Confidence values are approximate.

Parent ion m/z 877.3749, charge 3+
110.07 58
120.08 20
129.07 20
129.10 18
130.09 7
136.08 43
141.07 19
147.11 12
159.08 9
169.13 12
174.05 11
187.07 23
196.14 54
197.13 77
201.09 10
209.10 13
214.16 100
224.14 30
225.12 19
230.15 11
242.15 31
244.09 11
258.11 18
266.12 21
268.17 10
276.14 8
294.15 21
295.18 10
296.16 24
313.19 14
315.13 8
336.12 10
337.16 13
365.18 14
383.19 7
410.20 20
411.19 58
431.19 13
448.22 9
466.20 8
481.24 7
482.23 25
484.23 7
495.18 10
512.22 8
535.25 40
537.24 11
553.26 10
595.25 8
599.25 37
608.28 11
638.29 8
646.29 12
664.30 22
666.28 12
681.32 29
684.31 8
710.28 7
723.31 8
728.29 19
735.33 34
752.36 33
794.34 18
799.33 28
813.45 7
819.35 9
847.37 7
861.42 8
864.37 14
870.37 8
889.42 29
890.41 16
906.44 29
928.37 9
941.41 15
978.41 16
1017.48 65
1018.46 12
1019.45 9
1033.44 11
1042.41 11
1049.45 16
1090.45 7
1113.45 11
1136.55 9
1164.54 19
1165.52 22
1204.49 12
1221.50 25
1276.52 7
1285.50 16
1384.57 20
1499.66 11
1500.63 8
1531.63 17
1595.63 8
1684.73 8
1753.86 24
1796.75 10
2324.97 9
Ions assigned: 147.11 -> y1, 294.15 -> y2, 512.22 -> y3, 599.25 -> y4, 728.29 -> y5, 799.33 -> y6, 928.37 -> y7, 1042.41 -> y8, 1113.45 -> y9, 1285.50 -> y11, 1595.63 -> y13, 242.15 -> b2, 313.19 -> b3, 129.10 -> y1-H2O, 130.09 -> y1-NH3, 230.15 -> y2-CH4SO, 276.14 -> y2-H2O, 448.22 -> y3-CH4SO, 535.25 -> y4-CH4SO, 664.30 -> y5-CH4SO, 710.28 -> y5-H2O, 735.33 -> y6-CH4SO, 864.37 -> y7-CH4SO, 978.41 -> y8-CH4SO, 1049.45 -> y9-CH4SO, 1221.50 -> y11-CH4SO, 1384.57 -> y12-CH4SO, 1531.63 -> y13-CH4SO, 1796.75 -> y15-CH4SO, 2324.97 -> y21-CH4SO, 224.14 -> b2-H2O, 225.12 -> b2-NH3, 295.18 -> b3-H2O, 296.16 -> b3-NH3, 410.20 -> b4-H2O, 411.19 -> b4-NH3, 481.24 -> b5-H2O, 482.23 -> b5-NH3, 553.26 -> b6-NH3, 681.32 -> b7-H2O, 752.36 -> b8-H2O, 889.42 -> b9-H2O, 890.41 -> b9-NH3, 1017.48 -> b10-H2O, 1018.46 -> b10-NH3, 1164.54 -> b11-H2O, 1165.52 -> b11-NH3, 1499.66 -> b14-H2O, 1500.63 -> b14-NH3, 1684.73 -> b16-H2O, 214.16 -> a2, 159.08 -> int AD-CO, 187.07 -> int AD, 201.09 -> int AE, 209.10 -> int AH, 244.09 -> int NE, 258.11 -> int ADA, 266.12 -> int HQ, 315.13 -> int ANE, 336.12 -> int YGD, 337.16 -> int AHQ, 466.20 -> int EAHQ, 484.23 -> int AHQF, 110.07 -> H immonium, 120.08 -> F immonium, 136.08 -> Y immonium
Sequence: QLADAAEAHQFYGDANEAESW(diox)M(ox)K (90%)
PTMs: dioxidation on W21 and oxidation on M22
Monoisotopic mass: 2629.1027 Da
Precursor error: +0.1 ppm
Bonds covered: 13 of 22
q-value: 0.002
Protein match: Spectrin beta chain, non-erythrocytic 1 (LOC118278469, A0A9R0E5Y1)
Position in protein: 746-768
Measured neutral mass: 2629.103 Da
Order not fixed by the main ion series: Q1-L2, D4-Q10, F11-Y12, G13-D14

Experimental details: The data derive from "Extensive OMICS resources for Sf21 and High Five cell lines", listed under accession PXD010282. Species in the dataset: Spodoptera frugiperda and Trichoplusia ni. Conditions of this sample: strain: Sf21; material: cells; extract: tryptic peptides, high pH reversed-phase prefractionated; method: MaxQuant Andromeda peak list, HCD FTMS. The proteins underwent trypsin digestion. Note that fragments of known charge are reported as if singly charged.